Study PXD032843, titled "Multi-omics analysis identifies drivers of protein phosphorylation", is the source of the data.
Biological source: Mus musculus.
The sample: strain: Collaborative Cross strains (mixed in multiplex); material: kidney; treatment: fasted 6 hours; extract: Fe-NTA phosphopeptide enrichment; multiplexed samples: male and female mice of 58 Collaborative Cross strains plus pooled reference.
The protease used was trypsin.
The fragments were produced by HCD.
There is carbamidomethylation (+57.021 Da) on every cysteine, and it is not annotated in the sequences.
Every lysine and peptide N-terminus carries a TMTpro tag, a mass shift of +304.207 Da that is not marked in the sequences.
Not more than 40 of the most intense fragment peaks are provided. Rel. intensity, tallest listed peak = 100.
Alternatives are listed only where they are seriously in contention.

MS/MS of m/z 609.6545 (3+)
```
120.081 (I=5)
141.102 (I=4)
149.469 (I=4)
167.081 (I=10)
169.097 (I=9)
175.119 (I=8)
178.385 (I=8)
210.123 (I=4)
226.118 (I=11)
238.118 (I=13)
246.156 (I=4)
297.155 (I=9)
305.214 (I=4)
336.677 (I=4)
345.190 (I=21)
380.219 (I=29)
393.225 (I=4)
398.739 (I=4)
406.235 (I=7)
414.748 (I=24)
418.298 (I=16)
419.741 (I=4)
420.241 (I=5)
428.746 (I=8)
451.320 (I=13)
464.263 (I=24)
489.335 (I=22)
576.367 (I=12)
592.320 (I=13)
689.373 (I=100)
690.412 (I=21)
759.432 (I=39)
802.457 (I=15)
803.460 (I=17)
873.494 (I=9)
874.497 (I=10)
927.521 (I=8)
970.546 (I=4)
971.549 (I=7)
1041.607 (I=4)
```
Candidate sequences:
* LASNS(ph)PALPQAFAR	high
Mods: phosphorylation on S5; Formula: C72[13C]7H129N20[15N]2O25P; Precursor error: +0.2 ppm; Cleavages seen: 13 of 13; Source protein: 26S proteasome non-ATPase regulatory subunit 9 (Psmd9, Q3THC1); Protein positions: 124-137; Species: Mus musculus
Assignments:
* 175.12 = y1
* 246.16 = y2
* 393.23 = y3
* 464.26 = y4
* 592.32 = y5
* 689.37 = y6
* 345.19 = y6^2+
* 802.46 = y7
* 873.49 = y8
* 970.55 = y9
* 418.30 = b1
* 489.34 = b2
* 576.37 = b3
* 690.41 = b4
* 336.68 = y6-NH3^2+
* 759.43 = b5-H3PO4
* 927.52 = b7-H3PO4
* 141.10 = int PA-CO
* 169.10 = int PA
* 226.12 = int PQ
* 297.16 = int PQA
* 120.08 = immonium F
* 305.21 = cleaved tag